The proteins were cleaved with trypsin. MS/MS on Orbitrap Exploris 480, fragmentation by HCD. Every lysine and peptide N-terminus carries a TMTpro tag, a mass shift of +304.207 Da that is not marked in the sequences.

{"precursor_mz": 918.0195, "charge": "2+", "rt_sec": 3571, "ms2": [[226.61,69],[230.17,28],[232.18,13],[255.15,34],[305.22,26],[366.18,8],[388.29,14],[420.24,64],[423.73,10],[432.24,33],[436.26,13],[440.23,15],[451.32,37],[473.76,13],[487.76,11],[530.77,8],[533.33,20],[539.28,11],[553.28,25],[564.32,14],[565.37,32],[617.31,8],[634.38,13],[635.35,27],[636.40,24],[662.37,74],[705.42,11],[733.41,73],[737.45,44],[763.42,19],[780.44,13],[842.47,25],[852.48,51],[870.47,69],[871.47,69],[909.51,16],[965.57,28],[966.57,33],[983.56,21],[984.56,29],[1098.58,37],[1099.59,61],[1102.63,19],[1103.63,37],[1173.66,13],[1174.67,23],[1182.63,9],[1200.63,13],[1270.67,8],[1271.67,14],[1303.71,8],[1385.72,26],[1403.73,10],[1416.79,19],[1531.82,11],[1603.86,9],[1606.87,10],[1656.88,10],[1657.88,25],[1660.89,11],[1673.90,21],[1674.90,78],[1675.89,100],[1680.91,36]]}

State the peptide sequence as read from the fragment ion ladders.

The precursor has m/z 918.0195 and charge 2+, which gives a neutral mass of 1834.024 Da.

In the y series, reading runs from the C-terminus and begins at water plus a proton (19.018):
y1 451.32: +432.30 = K(+304.21)
y2 565.37: +114.05 = N
y3 636.40: +71.03 = A
y4 737.45: +101.05 = T
y5 852.48: +115.03 = D
y6 965.57: +113.09 = L/I
y7 1102.63: +137.06 = H
y8 1173.66: +71.03 = A
Delta (MH+ - last y): 661.37 = a gap (residues unknown)

From the N-terminus, the b series, with one proton (1.007) as its origin:
b1 420.24: +419.23 = D with the terminal +304.21
b2 533.33: +113.09 = L/I
b3 662.37: +129.04 = E
b4 733.41: +71.04 = A
b5 870.47: +137.06 = H
b6 983.56: +113.09 = L/I
b7 1098.58: +115.02 = D
b9 1270.67: +172.09 = a gap that could be A + T
Delta mass, final b ion to full peptide (MH+ minus water): 546.35 = a gap that could be K(+304.21) + N

The assignment is DLEAHIDTANK, and calculation gives its mass as 1834.008 Da. The ladders do not distinguish L from I.

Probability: 99%
Interpreted peaks: 451.32 is y1; 565.37 is y2; 636.40 is y3; 737.45 is y4; 852.48 is y5; 965.57 is y6; 1102.63 is y7; 1173.66 is y8; 420.24 is b1; 533.33 is b2; 662.37 is b3; 733.41 is b4; 870.47 is b5; 983.56 is b6; 1098.58 is b7; 1270.67 is b9; 634.38 is a3; 705.42 is a4; 842.47 is a5; 909.51 is prec-NH3²⁺; 366.18 is int HID; 305.22 is cleaved tag; 871.47 is b5 M+1; 966.57 is y6 M+1